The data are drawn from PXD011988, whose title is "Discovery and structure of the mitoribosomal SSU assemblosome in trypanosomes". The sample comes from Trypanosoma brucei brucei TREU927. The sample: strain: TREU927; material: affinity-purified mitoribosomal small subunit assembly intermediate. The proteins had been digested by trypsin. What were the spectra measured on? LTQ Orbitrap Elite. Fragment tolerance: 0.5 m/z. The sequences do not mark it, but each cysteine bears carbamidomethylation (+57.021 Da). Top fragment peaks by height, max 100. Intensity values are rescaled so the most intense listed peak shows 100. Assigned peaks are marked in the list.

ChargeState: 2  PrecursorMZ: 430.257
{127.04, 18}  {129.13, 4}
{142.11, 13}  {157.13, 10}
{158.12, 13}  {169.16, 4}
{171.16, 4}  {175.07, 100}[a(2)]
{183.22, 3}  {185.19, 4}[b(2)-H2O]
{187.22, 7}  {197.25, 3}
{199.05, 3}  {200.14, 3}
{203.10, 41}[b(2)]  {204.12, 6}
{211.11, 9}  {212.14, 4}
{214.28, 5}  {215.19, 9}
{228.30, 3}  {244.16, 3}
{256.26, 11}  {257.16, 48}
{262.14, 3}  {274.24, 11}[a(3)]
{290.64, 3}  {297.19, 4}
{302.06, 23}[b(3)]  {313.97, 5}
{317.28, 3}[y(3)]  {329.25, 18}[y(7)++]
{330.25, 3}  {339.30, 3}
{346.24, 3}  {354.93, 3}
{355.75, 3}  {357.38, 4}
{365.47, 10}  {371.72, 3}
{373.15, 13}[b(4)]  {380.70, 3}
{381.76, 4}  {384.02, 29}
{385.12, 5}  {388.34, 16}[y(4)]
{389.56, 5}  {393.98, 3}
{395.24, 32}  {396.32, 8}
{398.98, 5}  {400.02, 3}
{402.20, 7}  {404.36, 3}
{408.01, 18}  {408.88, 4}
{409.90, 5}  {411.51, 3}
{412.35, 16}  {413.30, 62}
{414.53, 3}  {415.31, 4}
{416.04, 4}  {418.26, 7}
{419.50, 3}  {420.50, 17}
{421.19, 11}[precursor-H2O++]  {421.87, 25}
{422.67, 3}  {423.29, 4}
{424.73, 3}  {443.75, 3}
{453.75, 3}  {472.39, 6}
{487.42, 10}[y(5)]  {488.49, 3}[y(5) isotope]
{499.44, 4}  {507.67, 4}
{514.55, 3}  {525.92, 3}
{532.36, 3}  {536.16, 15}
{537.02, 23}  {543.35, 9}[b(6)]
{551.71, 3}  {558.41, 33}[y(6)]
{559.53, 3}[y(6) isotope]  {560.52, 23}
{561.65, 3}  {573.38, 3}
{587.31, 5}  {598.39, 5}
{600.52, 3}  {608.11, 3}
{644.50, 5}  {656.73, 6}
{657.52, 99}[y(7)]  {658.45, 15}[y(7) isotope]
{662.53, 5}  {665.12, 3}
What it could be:
* AMVAVALGK - near certain
Theoretical neutral mass: 858.4997 Da
Share of listed intensity explained: 39%
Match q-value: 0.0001
Source protein: RNA-editing substrate-binding complex 6 protein domain-containing protein (Tb10.6k15.0310, Q389X9)
Location: 242-250
Organism: Trypanosoma brucei
Measured neutral mass: 858.499 Da
Order not fixed by the main ion series: A1-M2, L7-K9